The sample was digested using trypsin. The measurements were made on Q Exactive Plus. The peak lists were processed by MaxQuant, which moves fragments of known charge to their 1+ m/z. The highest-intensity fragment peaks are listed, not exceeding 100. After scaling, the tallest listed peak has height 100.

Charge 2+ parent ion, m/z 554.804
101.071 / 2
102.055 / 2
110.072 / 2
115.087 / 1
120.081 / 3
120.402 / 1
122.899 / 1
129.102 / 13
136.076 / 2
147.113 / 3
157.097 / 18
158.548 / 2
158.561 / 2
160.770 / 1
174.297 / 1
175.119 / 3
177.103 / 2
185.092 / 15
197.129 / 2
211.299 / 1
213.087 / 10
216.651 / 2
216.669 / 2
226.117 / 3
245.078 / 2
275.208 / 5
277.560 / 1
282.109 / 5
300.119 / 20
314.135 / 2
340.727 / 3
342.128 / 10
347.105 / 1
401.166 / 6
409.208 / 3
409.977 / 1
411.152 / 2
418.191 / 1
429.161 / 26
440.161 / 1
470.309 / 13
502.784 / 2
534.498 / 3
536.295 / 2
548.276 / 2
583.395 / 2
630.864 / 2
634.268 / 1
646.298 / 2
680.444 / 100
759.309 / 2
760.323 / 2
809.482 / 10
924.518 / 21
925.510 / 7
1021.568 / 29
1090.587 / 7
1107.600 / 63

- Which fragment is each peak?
  175.12 = y1, 470.31 = y4, 583.40 = y5, 680.44 = y6, 340.73 = y6++, 809.48 = y7, 924.52 = y8, 1021.57 = y9, 185.09 = b2, 300.12 = b3, 429.16 = b4, 282.11 = b3-H2O, 411.15 = b4-H2O, 157.10 = a2, 401.17 = a4, 197.13 = PV internal, 213.09 = PD internal, 245.08 = DE internal, 342.13 = PDE internal, 102.06 = immonium E

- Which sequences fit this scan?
  #1 SPDEPLPVVR (confidence 99%)

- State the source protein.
  Probable ATP-dependent RNA helicase DDX28 (DDX28, Q9NUL7), residues 28 to 37.

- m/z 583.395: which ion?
  The signal at m/z 583.395 is annotated y5: the last 5 residues (LPVVR), charge 1+.

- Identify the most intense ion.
  The peak at m/z 680.444 is the ion y6, which here means the last 6 residues (PLPVVR), charge 1+.